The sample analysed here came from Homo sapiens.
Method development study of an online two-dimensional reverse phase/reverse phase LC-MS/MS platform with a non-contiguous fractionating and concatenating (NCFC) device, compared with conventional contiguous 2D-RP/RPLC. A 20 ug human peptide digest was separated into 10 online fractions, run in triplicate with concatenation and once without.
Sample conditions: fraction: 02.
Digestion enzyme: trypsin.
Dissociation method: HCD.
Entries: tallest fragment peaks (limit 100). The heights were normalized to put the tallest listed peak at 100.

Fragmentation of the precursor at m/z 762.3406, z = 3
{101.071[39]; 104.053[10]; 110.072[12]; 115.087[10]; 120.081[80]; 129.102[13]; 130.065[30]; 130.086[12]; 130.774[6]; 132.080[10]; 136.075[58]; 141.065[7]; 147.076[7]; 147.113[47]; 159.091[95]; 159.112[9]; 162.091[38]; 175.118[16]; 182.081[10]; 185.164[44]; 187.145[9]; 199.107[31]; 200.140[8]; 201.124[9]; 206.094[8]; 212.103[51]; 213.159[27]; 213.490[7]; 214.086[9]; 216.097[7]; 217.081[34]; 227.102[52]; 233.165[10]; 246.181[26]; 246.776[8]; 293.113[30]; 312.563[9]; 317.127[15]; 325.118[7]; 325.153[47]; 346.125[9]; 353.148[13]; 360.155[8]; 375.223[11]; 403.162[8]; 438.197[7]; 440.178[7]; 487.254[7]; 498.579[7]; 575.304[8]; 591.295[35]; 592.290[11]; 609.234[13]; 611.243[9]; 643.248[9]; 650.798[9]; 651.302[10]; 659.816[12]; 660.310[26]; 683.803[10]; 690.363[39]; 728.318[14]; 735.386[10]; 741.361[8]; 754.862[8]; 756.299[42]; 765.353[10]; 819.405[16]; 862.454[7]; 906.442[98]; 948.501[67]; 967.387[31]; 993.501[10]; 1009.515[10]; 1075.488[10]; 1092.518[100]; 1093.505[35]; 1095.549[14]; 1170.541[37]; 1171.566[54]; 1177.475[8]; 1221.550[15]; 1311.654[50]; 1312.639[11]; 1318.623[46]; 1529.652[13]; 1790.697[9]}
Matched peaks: y1 +K = 147.113 | y2 +V = 246.181 | y3 +E = 375.223 | y5 +SE = 591.295 | y6 +V = 690.363 | y7 +E = 819.405 | y8 +S = 906.442 | y9 +W = 1092.518 | y10 +E = 1221.550 | y11 +P = 1318.623 | y11^2+ = 659.816 | y13^2+ +PN = 765.353 | b3 +MGQ = 317.127 | b5 +YE = 609.234 | b6 +F = 756.299 | b8 +PN = 967.387 | y1-H2O = 129.102 | y1-NH3 = 130.086 | y9-NH3 = 1075.488 | y11-H2O^2+ = 650.798 | y11-NH3^2+ = 651.302 | internal-PE-CO = 199.107 | internal-PN = 212.103 | internal-SE = 217.081 | internal-PE = 227.102 | internal-YE = 293.113 | internal-SEE = 346.125 | internal-EWS = 403.162 | internal-PNPE = 438.197 | internal-YEF = 440.178 | internal-PEWSEV = 728.318 | Imm-Q = 101.071 | Imm-M = 104.053 | Imm-F = 120.081 | Imm-Y = 136.075 | Imm-W = 159.091
Best hit: MGQYEFPNPEWSEVSEEVK, probability 0.99
Modified residues: none
Calculated monoisotopic mass: 2283.9994 Da
Mass error: +0.2 ppm
Intensity explained: 58%
From protein: MAP kinase-activated protein kinase 2 (MAPKAPK2, P49137)
Observed mass: 2284.000 Da
Stretches of unproven order: M1-Q3, Y4-E5, P7-N8, S15-E16